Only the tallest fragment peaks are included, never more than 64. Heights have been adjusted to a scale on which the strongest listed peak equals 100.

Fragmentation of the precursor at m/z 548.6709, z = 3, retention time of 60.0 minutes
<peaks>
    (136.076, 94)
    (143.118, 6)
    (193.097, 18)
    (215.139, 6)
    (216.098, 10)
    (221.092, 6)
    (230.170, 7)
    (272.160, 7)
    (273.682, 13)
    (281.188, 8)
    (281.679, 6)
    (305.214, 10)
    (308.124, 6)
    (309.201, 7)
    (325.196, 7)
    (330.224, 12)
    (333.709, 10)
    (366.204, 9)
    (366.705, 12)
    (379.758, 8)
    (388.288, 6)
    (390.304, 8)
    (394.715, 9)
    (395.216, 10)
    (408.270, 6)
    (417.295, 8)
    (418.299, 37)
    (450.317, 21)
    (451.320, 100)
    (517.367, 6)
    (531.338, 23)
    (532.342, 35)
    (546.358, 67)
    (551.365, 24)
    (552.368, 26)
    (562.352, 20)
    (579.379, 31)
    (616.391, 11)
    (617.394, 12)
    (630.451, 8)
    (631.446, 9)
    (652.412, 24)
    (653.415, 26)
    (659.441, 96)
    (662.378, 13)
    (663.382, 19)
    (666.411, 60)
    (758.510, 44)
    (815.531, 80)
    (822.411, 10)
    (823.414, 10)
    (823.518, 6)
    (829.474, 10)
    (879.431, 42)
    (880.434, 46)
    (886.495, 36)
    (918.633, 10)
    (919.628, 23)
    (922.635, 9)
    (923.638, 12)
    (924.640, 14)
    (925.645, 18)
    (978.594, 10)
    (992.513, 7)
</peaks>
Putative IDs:
- [TMTpro]-IQLVGYSQK[TMTpro] | very strong
Chemical formula: C63[13C]14H128N14[15N]4O20; Monoisotopic mass: 1642.9903 Da; Precursor mass error: +0.3 ppm; Cleavages seen: 8 of 8; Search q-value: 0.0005; Order taken from the database: none
Fragment annotation:
<peaks>
    (136.076, 94) = imm(Y)
    (143.118, 6) = none
    (193.097, 18) = internal-GY-CO
    (215.139, 6) = none
    (216.098, 10) = internal-SQ
    (221.092, 6) = internal-GY
    (230.170, 7) = none
    (272.160, 7) = none
    (273.682, 13) = none
    (281.188, 8) = none
    (281.679, 6) = y2-NH3²⁺
    (305.214, 10) = whole tag
    (308.124, 6) = internal-GYS
    (309.201, 7) = none
    (325.196, 7) = y3-NH3²⁺
    (330.224, 12) = none
    (333.709, 10) = y3²⁺
    (366.204, 9) = none
    (366.705, 12) = none
    (379.758, 8) = none
    (388.288, 6) = none
    (390.304, 8) = a1
    (394.715, 9) = none
    (395.216, 10) = none
    (408.270, 6) = none
    (417.295, 8) = none
    (418.299, 37) = b1
    (450.317, 21) = none
    (451.320, 100) = y1
    (517.367, 6) = none
    (531.338, 23) = none
    (532.342, 35) = none
    (546.358, 67) = b2
    (551.365, 24) = none
    (552.368, 26) = none
    (562.352, 20) = y2-NH3
    (579.379, 31) = y2
    (616.391, 11) = none
    (617.394, 12) = none
    (630.451, 8) = none
    (631.446, 9) = a3
    (652.412, 24) = none
    (653.415, 26) = none
    (659.441, 96) = b3
    (662.378, 13) = none
    (663.382, 19) = none
    (666.411, 60) = y3
    (758.510, 44) = b4
    (815.531, 80) = b5
    (822.411, 10) = none
    (823.414, 10) = none
    (823.518, 6) = none
    (829.474, 10) = y4
    (879.431, 42) = none
    (880.434, 46) = none
    (886.495, 36) = y5
    (918.633, 10) = none
    (919.628, 23) = none
    (922.635, 9) = none
    (923.638, 12) = none
    (924.640, 14) = none
    (925.645, 18) = none
    (978.594, 10) = b6
    (992.513, 7) = none
</peaks>

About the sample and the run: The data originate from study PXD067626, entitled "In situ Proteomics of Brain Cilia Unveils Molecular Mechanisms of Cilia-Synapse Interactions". The biological material was derived from Mus musculus. The sample: extract: streptavidin-enriched biotinylated proteins; fraction: fraction 10. Digestion enzyme: trypsin. Fragmented by HCD.